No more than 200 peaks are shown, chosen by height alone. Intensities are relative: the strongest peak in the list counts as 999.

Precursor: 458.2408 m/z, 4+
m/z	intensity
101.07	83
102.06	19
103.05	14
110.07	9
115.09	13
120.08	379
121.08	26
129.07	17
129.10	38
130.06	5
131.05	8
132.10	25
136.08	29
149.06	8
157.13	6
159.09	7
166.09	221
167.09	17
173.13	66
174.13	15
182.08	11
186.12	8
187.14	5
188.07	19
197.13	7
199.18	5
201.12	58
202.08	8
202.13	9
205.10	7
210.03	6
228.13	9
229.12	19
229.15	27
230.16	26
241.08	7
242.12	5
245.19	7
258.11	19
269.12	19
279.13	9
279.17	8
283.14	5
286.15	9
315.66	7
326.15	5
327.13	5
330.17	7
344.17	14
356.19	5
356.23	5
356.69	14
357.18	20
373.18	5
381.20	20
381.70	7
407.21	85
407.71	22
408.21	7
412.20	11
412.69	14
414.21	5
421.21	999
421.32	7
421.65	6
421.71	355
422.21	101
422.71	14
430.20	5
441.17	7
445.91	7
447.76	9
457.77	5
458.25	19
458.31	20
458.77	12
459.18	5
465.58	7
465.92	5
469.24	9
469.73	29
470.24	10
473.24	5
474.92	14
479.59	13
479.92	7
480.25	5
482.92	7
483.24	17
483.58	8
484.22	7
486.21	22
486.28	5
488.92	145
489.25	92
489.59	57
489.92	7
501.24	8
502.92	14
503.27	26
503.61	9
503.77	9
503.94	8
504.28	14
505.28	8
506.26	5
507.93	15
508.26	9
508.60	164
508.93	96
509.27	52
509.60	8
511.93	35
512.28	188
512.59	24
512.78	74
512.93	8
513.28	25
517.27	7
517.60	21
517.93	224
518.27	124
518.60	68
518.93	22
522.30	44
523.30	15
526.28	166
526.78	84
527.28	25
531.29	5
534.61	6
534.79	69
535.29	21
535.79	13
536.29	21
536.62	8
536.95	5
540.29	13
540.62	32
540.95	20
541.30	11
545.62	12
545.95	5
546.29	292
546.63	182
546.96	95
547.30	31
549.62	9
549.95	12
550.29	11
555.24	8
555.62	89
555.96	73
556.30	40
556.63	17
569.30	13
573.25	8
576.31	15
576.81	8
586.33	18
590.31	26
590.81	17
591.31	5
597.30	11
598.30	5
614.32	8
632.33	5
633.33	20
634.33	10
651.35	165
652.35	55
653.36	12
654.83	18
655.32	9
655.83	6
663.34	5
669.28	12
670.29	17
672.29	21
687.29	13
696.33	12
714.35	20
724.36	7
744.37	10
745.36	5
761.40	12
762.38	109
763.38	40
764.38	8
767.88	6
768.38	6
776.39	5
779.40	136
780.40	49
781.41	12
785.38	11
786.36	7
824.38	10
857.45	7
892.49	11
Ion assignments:
166.09	y1 +F
279.17	y2 +L
522.30	y4 +RS
651.35	y5 +E
779.40	y6 +Q
892.49	y7 +L
286.15	b2 +ER
315.66	b5^2+ +MGR
344.17	b6^2+ +G
421.21	b8^2+ +PG
469.73	b9^2+ +P
526.28	b10^2+ +L
590.31	b11^2+ +Q
654.83	b12^2+ +E
488.92	b13^3+ +R
776.39	b14^2+ +S
517.93	b14^3+
555.62	b15^3+ +L
633.33	y5-18
761.40	y6-18
762.38	y6-17
381.20	y6-18^2+
269.12	b2-17
824.38	b8-17
412.20	b8-18^2+
412.69	b8-17^2+
517.27	b10-18^2+
724.36	b13-17^2+
767.88	b14-17^2+
102.06	a1
173.13	int(SL-28)
201.12	int(SL)
258.11	int(QE)
373.18	int(ERS)
414.21	int(QER)
101.07	immonium Q
120.08	immonium F
121.08	immonium F 13C
167.09	y1 13C
174.13	int(SL-28) 13C
202.13	int(SL) 13C
381.70	y6-18^2+ 13C
421.71	b8^2+ 13C
422.21	b8^2+ 13C2
422.71	b8^2+ 13C3
470.24	b9^2+ 13C
489.25	b13^3+ 13C
489.59	b13^3+ 13C2
489.92	b13^3+ 13C3
518.27	b14^3+ 13C
518.60	b14^3+ 13C2
518.93	b14^3+ 13C3
523.30	y4 13C
526.78	b10^2+ 13C
527.28	b10^2+ 13C2
555.96	b15^3+ 13C
556.30	b15^3+ 13C2
556.63	b15^3+ 13C3
590.81	b11^2+ 13C
591.31	b11^2+ 13C2
634.33	y5-18 13C
652.35	y5 13C
763.38	y6-17 13C
780.40	y6 13C
781.41	y6 13C2
Rank 1: ERMGRGPGPLQERSLF [0.99]
Chemical formula: C78H128N26O23S | Theoretical neutral mass: 1828.9366 Da | Error: -1.4 ppm | Bonds covered: 11 of 15 | From protein: Matrin-3 (MATR3, P43243) | Location: 251-266

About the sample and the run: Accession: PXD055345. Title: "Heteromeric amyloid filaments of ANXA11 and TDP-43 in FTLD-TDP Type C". The sample was prepared from Homo sapiens. Experimental condition: material: prefrontal cortex, sarkosyl-insoluble filament extract; clinical group: FTLD-TDP type C; extract: sarkosyl-insoluble, chymotrypsin digest; fraction: 1. Enzyme: chymotrypsin. The peptide ions were fragmented by HCD; the mass spectrometer was Q Exactive Plus.